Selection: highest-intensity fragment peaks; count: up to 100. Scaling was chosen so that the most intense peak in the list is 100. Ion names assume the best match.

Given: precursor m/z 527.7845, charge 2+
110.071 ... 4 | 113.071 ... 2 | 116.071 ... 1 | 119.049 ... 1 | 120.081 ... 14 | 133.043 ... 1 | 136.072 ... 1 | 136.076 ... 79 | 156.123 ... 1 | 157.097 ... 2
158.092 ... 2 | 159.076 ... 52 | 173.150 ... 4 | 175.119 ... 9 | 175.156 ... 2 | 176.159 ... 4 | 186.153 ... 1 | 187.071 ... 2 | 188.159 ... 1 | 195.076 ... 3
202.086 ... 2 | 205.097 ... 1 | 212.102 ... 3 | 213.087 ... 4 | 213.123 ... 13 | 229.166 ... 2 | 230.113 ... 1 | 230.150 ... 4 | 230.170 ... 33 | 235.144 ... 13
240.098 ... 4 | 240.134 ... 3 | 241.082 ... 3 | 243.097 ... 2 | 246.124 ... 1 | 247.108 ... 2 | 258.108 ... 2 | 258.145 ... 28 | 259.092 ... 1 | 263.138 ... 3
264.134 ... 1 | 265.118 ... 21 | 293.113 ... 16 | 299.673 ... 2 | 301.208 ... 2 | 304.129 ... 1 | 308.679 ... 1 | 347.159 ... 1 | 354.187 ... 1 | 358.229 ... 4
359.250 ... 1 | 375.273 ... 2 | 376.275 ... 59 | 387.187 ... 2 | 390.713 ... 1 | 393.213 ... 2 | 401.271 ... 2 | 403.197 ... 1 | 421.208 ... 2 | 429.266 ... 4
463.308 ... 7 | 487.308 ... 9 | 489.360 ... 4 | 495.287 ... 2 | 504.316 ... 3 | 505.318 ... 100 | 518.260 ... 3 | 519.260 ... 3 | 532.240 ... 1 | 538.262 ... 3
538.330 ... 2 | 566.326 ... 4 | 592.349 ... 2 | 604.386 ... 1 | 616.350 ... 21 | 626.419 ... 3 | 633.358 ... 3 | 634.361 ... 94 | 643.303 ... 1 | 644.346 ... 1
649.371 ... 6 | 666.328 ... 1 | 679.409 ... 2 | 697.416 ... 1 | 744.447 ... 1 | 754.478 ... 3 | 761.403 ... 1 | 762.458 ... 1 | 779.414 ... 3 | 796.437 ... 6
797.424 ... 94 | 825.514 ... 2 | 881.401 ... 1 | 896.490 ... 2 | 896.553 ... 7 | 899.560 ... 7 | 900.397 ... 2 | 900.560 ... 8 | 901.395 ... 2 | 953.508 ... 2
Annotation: 376.275: y1 +K[+229.1629] | 505.318: y2 +E | 634.361: y3 +E | 797.424: y4 +Y | 896.490: y5 +V | 953.508: y6 +G | 159.076: b2 +TG | 258.145: b3 +V | 421.208: b4 +Y | 359.250: y1-NH3 | 487.308: y2-H2O | 616.350: y3-H2O | 779.414: y4-H2O | 240.134: b3-H2O | 403.197: b4-H2O | 532.240: b5-H2O | 230.150: a3 | 393.213: a4 | 157.097: int GV | 235.144: int VY-CO | 241.082: int EE-H2O | 259.092: int EE | 263.138: int VY | 265.118: int YE-CO | 293.113: int YE | 136.076: Y immonium | 230.170: tag ion
Best hit: TGVYEEK[+229.1629] (confidence 0.99)
Elemental formula: C44[13C]4H76N9[15N]O16; Mass error: -0.1 ppm; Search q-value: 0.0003; Protein's organism: Mus musculus

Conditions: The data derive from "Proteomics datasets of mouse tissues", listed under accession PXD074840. The origin of the sample is Mus musculus. Sample details: strain: C57BL/6N; sex: male and female mixed in TMT set. The peptides result from digestion with trypsin. The mass spectrometer used was Orbitrap Exploris 240, with HCD as the fragmentation method.